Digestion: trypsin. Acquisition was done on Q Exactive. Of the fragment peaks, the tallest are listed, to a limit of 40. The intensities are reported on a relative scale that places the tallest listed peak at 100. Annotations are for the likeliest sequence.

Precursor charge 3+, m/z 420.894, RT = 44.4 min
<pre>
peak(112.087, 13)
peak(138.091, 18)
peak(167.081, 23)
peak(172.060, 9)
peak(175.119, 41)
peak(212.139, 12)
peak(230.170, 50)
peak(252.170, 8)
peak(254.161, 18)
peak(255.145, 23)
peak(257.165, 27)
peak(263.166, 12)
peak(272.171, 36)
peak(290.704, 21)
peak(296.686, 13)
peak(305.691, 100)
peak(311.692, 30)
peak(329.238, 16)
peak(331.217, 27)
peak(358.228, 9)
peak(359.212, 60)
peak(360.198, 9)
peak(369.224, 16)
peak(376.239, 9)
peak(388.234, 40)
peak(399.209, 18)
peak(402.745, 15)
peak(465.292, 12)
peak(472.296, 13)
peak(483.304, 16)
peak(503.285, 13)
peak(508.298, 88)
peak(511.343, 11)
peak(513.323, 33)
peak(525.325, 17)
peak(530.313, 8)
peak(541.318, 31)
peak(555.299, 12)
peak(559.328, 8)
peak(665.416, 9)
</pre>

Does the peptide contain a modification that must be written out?
Yes, the following: a TMT 6/10/11-plex tag on the N-terminus and phosphorylation on S3.

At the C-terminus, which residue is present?
That is arginine (R).

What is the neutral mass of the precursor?
1259.660 Da, from (m/z − 1.00728) × 3.

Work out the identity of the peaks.
* 112.087 = R-NH3 immonium
* 175.119 = y1+
* 230.170 = tag ion
* 254.161 = y2-H2O+
* 255.145 = y2-NH3+
* 263.166 = y4++
* 272.171 = y2+
* 311.692 = y5++
* 331.217 = a1+
* 359.212 = b1+
* 388.234 = parent-H3PO4+++
* 402.745 = y7-H3PO4++
* 472.296 = b2+
* 508.298 = y4-NH3+
* 525.325 = y4+
* 541.318 = b3-H3PO4+

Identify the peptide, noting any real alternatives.
(tmt)-ELS(ph)PPRPR
Chance of being right: 99%